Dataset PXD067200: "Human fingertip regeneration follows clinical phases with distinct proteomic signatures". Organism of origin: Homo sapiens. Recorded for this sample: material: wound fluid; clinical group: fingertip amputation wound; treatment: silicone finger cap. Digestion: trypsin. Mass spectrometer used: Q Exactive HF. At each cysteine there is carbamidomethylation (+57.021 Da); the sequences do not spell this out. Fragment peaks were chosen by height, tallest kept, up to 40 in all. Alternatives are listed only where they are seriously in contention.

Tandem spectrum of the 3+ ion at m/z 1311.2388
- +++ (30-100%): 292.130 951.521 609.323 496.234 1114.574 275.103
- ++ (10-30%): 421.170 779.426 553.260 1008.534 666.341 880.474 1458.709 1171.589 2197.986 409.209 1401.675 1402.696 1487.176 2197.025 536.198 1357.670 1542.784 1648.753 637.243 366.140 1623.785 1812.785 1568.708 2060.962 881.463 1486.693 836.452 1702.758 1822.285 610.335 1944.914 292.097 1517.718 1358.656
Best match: unassigned